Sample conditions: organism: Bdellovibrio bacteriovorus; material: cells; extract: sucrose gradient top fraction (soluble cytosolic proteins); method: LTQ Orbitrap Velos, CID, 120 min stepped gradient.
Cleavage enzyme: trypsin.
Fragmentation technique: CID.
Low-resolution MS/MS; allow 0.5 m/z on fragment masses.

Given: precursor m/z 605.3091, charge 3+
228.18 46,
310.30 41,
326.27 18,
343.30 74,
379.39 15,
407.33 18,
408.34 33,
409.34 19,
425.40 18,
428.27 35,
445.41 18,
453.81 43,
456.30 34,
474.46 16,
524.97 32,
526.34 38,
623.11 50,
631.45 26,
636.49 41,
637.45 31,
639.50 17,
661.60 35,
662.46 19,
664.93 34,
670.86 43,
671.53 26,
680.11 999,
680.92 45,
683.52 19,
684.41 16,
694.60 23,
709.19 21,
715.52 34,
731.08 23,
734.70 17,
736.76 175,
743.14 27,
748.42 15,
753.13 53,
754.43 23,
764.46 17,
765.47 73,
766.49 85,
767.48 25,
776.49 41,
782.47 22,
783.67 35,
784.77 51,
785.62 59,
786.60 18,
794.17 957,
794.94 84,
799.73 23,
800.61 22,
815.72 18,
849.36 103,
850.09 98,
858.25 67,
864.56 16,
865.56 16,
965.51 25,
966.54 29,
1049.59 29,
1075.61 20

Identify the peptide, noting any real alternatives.
1. VQDIPWGELHTVEYK [almost certain, 99%]

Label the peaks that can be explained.
| m/z | ion |
|---|---|
| 228.18 | b2 |
| 310.30 | y2 |
| 343.30 | b3 |
| 456.30 | b4 |
| 631.45 | y10++ |
| 680.11 | y11++ |
| 736.76 | y12++ |
| 753.13 | b13++ |
| 776.49 | y6 |
| 794.17 | y13++ |
| 849.36 | y14-H2O++ or y14-NH3++ |
| 858.25 | y14++ |
| 1075.61 | y9 |

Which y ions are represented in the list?
y2, y6, y9, y10, y11, y12, y13 and y14.

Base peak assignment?
m/z 680.11 corresponds to y11++, i.e. the last 11 residues (PWGELHTVEYK), charge 2+.

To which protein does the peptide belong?
Penicillin G acylase (Bd2313, Q6MKS0, Bdellovibrio bacteriovorus), residues 618 to 632.

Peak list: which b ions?
b2, b3, b4 and b13.